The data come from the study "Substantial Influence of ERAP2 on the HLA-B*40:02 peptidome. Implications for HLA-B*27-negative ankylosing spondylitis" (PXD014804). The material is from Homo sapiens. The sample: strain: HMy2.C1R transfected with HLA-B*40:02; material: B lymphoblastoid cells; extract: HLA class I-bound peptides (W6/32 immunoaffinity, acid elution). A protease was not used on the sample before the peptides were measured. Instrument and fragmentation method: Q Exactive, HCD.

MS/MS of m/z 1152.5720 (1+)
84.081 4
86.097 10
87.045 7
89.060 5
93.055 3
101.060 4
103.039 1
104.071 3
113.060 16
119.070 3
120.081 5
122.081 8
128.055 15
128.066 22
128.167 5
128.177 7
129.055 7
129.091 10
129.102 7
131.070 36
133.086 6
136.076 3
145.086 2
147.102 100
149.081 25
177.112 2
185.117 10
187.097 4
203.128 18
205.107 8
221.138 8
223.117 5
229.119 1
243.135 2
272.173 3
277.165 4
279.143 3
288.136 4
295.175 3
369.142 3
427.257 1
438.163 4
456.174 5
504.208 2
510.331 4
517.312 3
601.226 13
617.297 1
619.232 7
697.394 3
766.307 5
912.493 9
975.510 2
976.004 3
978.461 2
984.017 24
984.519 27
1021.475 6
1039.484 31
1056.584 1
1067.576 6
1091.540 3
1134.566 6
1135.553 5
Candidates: {"[-17.0265]-QEQSYFVRL": "high"}
Modifications: cyclisation to pyroglutamate on the N-terminus
Elemental formula: C53H77N13O16
Intensity explained: 15%
Bond coverage: 6 of 8
Protein match: Perilipin-3 (PLIN3, O60664)
Protein positions: 231-239
Order not shown by the fragments: Q1-E2, V7-R8
Marked peaks:
84.081 4 none
86.097 10 L/I immonium
87.045 7 none
89.060 5 none
93.055 3 none
101.060 4 none
103.039 1 none
104.071 3 none
113.060 16 none
119.070 3 none
120.081 5 F immonium
122.081 8 none
128.055 15 none
128.066 22 none
128.167 5 none
128.177 7 none
129.055 7 none
129.091 10 none
129.102 7 none
131.070 36 none
133.086 6 none
136.076 3 Y immonium
145.086 2 none
147.102 100 none
149.081 25 none
177.112 2 none
185.117 10 none
187.097 4 none
203.128 18 none
205.107 8 none
221.138 8 none
223.117 5 none
229.119 1 none
243.135 2 none
272.173 3 none
277.165 4 none
279.143 3 none
288.136 4 none
295.175 3 none
369.142 3 b_3
427.257 1 none
438.163 4 b_4-H2O
456.174 5 b_4
504.208 2 none
510.331 4 none
517.312 3 y_4-NH3
601.226 13 b_5-H2O
617.297 1 none
619.232 7 b_5
697.394 3 y_5
766.307 5 b_6
912.493 9 y_7
975.510 2 none
976.004 3 none
978.461 2 none
984.017 24 none
984.519 27 none
1021.475 6 b_8
1039.484 31 none
1056.584 1 none
1067.576 6 none
1091.540 3 none
1134.566 6 p-H2O
1135.553 5 p-NH3